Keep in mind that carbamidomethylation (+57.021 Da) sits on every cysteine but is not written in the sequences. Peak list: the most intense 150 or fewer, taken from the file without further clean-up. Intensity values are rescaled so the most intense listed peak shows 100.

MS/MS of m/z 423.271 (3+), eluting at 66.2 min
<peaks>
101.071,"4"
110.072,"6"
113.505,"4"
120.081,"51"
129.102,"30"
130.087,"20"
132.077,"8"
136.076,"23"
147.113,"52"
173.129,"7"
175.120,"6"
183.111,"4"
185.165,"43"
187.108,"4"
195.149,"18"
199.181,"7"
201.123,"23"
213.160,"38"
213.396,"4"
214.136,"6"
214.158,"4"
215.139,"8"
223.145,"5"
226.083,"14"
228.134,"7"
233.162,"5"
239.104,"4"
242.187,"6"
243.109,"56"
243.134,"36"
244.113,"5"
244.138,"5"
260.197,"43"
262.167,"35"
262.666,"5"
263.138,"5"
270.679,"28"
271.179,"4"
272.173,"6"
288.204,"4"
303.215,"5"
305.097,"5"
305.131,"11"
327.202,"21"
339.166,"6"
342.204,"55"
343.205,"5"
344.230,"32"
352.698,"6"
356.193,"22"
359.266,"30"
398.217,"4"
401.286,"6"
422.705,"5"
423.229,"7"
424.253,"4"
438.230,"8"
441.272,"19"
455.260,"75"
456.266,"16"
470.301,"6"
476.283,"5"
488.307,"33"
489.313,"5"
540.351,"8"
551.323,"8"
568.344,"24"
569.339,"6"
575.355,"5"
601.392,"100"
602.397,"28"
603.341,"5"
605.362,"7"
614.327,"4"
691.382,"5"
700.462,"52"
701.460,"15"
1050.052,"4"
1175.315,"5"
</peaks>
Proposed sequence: VLNQIVLEVLK
Probability correct: 99%
Formula: C59H106N14O16; Backbone bonds with an ion: 9 of 10; Neutral mass: 1266.791 Da
Matched peaks: 147.113 (y1), 260.197 (y2), 359.266 (y3), 488.307 (y4), 601.392 (y5), 700.462 (y6), 213.160 (b2), 327.202 (b3), 455.260 (b4), 568.344 (b5), 129.102 (y1-18), 130.087 (y1-17), 242.187 (y2-18), 470.301 (y4-18), 195.149 (b2-18), 438.230 (b4-17), 551.323 (b5-17), 185.165 (a2), 540.351 (a5), 215.139 (internal LE-28), 228.134 (internal LN), 243.109 (internal NQ), 243.134 (internal LE), 342.204 (internal VLE), 356.193 (internal LNQ), 441.272 (internal VLEV), 101.071 (Imm-Q), 244.113 (internal NQ+i), 244.138 (internal LE+i), 343.205 (internal VLE+i), 456.266 (b4+i), 489.313 (y4+i), 602.397 (y5+i), 701.460 (y6+i)

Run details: Organism(s): Psylliodes chrysocephalus. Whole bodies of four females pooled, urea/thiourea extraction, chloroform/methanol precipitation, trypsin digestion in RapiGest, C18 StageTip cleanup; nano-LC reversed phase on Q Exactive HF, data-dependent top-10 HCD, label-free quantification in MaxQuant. Sample details: material: whole body, adult females (pool of 4). The proteins were cleaved with trypsin. Fragment ions were generated by HCD.